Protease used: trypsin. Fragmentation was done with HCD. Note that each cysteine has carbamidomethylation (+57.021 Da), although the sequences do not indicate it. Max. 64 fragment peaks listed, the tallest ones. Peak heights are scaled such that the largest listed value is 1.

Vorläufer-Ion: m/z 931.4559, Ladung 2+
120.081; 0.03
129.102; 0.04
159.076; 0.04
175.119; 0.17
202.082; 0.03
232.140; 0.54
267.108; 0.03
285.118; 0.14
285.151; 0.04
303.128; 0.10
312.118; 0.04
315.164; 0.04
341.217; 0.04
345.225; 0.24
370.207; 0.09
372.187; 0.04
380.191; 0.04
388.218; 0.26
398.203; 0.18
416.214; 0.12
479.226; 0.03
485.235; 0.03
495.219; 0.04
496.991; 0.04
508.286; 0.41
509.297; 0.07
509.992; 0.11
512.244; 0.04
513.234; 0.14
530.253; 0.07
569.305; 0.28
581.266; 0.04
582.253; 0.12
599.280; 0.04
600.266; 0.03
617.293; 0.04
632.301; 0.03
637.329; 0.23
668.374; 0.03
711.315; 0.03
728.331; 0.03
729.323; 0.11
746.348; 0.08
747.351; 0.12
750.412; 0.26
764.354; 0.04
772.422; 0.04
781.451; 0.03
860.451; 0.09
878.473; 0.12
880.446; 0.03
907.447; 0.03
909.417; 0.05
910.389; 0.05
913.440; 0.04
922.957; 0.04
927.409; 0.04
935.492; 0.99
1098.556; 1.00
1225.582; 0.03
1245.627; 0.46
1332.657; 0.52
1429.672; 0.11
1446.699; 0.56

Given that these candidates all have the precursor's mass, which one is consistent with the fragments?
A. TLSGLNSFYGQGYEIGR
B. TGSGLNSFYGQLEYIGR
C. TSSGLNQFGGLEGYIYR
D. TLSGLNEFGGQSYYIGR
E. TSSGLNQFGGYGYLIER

Final answer: B, TGSGLNSFYGQLEYIGR. Match counts for b and y ions: 5 for A, 19 for B, 1 for C, 4 for D and 2 for E.

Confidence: 0.99
Annotated peaks: 120.081 -> imm F | 159.076 -> b2 | 175.119 -> y1 | 202.082 -> internal-NS | 232.140 -> y2 | 285.118 -> b4-H2O | 303.128 -> b4 | 315.164 -> internal-LNS | 345.225 -> y3 | 372.187 -> internal-SGLN | 388.218 -> a5 | 398.203 -> b5-H2O | 416.214 -> b5 | 508.286 -> y4 | 512.244 -> b6-H2O | 513.234 -> b6-NH3 | 530.253 -> b6 | 599.280 -> b7-H2O | 600.266 -> b7-NH3 | 617.293 -> b7 | 637.329 -> y5 | 746.348 -> b8-H2O | 750.412 -> y6 | 764.354 -> b8 | 878.473 -> y7 | 909.417 -> b9-H2O | 910.389 -> b9-NH3 | 935.492 -> y8 | 1098.556 -> y9 | 1225.582 -> b12 | 1245.627 -> y10 | 1332.657 -> y11 | 1429.672 -> y12-NH3 | 1446.699 -> y12